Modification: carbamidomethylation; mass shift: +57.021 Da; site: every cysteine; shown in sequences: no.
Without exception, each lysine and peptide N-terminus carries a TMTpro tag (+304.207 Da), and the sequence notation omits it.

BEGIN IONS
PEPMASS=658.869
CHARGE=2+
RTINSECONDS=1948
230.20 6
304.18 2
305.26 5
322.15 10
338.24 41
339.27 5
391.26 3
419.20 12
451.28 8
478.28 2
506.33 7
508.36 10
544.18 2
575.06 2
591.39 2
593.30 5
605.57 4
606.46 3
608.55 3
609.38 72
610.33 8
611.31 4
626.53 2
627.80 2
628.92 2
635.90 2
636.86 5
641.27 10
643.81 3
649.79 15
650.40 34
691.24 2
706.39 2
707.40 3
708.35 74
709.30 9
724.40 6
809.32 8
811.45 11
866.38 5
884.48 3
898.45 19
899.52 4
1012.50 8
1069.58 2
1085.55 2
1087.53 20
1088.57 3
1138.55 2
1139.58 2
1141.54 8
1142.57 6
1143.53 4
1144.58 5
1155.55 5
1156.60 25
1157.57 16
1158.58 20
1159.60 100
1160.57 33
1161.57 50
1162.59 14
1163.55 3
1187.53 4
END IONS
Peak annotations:
  451.28 y1 +K
  508.36 y2 +G
  609.38 y3 +T
  724.40 y4 +D
  811.45 y5 +S
  898.45 y6 +S
  419.20 b1 +N
  506.33 b2 +S
  593.30 b3 +S
  708.35 b4 +D
  809.32 b5 +T
  866.38 b6 +G
  591.39 y3-H2O
  706.39 y4-H2O
  707.40 y4-NH3
  691.24 b4-NH3
  391.26 a1
  478.28 a2
  649.79 parent-H2O^2
  610.33 y3 iso1
  709.30 b4 iso1
  899.52 y6 iso1
Leading candidate: NSSDTGK [99%]
Modified residues: only the fixed ones; Formula: C42[13C]14H95N11[15N]4O20; Monoisotopic mass: 1315.7229 Da; Intensity explained: 37%; From protein: Cyclin-dependent kinase 12 (CDK12, Q9NYV4); Residues: 474-480; Taxon: Homo sapiens; Observed mass: 1315.723 Da; Order taken from the database: none

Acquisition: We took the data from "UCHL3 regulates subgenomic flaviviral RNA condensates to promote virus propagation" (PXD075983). The origin of the sample is Homo sapiens. Sample details: strain: HEK293; material: streptavidin pulldown of cell lysate; extract: biotinylated proteins (BASU proximity labelling, streptavidin enrichment); mixed conditions: ZIKV sfRNA-BoxB or control RNA motif, Zika virus or mock infection. The peptides come from proteins digested with trypsin. Recorded with CID fragmentation (instrument: Q Exactive HF). Fragments were measured at unit resolution, so match them within 0.5 m/z.